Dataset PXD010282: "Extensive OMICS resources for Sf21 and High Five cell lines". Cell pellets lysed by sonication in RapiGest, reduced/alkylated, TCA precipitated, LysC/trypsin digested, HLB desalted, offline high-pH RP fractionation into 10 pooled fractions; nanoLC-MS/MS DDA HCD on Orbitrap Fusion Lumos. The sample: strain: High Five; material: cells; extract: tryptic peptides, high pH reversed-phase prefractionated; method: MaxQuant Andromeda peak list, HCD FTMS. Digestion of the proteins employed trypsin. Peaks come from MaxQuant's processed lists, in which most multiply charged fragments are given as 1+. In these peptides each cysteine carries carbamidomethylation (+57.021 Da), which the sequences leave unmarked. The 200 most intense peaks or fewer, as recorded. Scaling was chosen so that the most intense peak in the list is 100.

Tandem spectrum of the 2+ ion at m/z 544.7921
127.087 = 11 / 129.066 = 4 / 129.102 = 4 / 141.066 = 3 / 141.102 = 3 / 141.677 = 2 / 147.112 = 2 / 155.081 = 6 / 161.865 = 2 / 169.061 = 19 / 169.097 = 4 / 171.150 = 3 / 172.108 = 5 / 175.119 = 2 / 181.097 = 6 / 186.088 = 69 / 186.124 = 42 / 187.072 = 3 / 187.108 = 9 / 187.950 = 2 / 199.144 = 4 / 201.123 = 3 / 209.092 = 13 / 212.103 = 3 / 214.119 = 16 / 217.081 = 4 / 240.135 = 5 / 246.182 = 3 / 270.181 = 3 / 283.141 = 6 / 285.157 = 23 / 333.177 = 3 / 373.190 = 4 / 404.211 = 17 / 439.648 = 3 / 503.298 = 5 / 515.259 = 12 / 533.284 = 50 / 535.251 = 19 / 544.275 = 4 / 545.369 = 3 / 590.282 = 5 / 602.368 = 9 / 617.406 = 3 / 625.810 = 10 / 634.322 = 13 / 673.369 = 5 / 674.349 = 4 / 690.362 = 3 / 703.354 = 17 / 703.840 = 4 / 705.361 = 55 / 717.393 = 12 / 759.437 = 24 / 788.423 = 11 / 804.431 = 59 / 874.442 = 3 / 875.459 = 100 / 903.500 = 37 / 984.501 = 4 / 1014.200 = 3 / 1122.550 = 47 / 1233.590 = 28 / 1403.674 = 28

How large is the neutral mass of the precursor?
(m/z − 1.00728) × 2 = 1087.570 Da.

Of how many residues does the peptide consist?
The peptide is 11 residues long.

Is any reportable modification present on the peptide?
None to report.

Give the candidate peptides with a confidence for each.
GQVVAVMAEGK - 0.99

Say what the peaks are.
147.112 is y1, 333.177 is y3, 404.211 is y4, 535.251 is y5, 634.322 is y6, 705.361 is y7, 804.431 is y8, 903.500 is y9, 186.088 is b2, 285.157 is b3, 129.102 is y1-18, 186.124 is y2-18, 187.108 is y2-17, 169.061 is b2-17, 270.181 is internal-VVA, 373.190 is internal-AVMA

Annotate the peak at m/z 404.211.
m/z 404.211 is y4: the last 4 residues (AEGK), charge 1+.

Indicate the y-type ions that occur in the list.
y1, y3, y4, y5, y6, y7, y8 and y9.

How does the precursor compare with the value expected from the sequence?
Error +0.1 ppm vs. calculated m/z 544.7921.